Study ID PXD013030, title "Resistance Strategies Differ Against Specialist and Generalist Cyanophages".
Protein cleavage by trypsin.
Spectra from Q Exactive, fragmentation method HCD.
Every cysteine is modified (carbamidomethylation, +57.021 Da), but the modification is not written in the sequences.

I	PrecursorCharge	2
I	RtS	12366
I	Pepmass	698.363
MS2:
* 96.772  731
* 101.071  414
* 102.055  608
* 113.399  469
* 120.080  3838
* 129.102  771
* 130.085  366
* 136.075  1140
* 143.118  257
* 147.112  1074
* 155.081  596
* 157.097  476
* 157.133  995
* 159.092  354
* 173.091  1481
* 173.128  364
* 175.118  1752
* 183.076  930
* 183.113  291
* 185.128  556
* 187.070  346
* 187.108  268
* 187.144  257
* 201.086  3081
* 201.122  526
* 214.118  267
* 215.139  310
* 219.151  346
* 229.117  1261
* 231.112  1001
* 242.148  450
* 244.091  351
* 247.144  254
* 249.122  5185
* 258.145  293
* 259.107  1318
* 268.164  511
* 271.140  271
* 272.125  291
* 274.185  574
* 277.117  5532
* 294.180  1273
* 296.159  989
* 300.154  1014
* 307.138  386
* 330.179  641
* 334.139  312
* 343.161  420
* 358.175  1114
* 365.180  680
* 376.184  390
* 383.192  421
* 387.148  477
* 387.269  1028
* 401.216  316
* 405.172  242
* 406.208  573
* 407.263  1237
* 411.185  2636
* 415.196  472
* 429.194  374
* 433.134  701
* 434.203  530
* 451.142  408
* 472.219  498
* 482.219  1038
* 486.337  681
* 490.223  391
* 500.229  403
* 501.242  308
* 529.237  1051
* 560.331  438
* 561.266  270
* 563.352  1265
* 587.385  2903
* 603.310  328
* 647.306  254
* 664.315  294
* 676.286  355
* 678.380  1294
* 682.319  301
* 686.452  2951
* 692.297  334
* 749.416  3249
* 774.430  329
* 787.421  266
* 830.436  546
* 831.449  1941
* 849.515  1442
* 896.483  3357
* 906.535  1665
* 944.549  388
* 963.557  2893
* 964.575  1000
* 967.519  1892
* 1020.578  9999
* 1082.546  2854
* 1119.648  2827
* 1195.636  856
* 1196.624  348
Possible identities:
1. EALDAFADGVIFK | 0.99
PTMs: none
Chemical formula: C65H98N14O20
Annotation: [(102.055, "a1"), (120.080, "immonium F"), (129.102, "y1-H2O"), (130.085, "y1-NH3"), (147.112, "y1"), (173.091, "a2"), (183.076, "b2-H2O"), (201.086, "b2"), (244.091, "internal ADG"), (272.125, "internal DGV"), (294.180, "y2"), (296.159, "b3-H2O"), (300.154, "internal ALD"), (334.139, "internal DAF"), (343.161, "internal ADGV"), (405.172, "internal DAFA"), (407.263, "y3"), (411.185, "b4-H2O"), (429.194, "b4"), (482.219, "b5-H2O"), (500.229, "b5"), (563.352, "y5"), (647.306, "b6"), (678.380, "y6"), (749.416, "y7"), (896.483, "y8"), (967.519, "y9"), (1082.546, "y10"), (1195.636, "y11")]
Likely also present: EFVGGGYVTVLVR, 2+, precursor 698.38. Ions: y1 175.118, y2 274.185, b2 277.117, b3 376.184, y3 387.269, y4 486.337, b5 490.223, y5 587.385, y6 686.452, y7 849.515, y8 906.535, y9 963.557, y10 1020.578, y11 1119.648